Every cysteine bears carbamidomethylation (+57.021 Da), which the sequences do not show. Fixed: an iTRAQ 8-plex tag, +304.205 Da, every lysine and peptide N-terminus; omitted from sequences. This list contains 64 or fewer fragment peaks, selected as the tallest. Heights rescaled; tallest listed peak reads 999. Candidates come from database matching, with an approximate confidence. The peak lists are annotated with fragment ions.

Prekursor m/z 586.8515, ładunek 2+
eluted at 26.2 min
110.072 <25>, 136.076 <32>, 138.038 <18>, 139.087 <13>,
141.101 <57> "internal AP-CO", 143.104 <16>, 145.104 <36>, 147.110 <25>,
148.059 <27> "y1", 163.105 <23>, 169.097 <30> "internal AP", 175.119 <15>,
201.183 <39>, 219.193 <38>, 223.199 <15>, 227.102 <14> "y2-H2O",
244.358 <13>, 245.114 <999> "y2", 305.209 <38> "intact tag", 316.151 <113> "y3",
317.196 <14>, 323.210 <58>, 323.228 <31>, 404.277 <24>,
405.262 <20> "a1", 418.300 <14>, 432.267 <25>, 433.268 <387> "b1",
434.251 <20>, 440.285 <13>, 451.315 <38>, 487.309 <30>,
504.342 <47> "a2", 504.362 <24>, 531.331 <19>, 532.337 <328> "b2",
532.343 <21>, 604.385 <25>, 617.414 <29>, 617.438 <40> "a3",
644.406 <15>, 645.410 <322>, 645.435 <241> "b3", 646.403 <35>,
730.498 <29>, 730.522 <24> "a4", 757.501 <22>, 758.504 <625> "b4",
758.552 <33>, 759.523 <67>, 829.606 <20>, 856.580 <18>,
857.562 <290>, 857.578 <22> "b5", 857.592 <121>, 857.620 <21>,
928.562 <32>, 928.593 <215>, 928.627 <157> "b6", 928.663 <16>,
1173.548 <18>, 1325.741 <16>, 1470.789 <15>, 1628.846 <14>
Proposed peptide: QVLLVAPE [confident]
Formula: C47[13C]7H93N12[15N]O15
Mass error: -20.0 ppm
Explained intensity: 61%
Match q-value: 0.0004
Stretches of unproven order: none

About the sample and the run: Derived from Arachis hypogaea. Recorded for this sample: run type: fraction series; material: shell; extract: high-pH reversed-phase peptide fraction; itraq channels: mixed treatment conditions. The protease here was trypsin. Note that the instrument was TripleTOF 5600.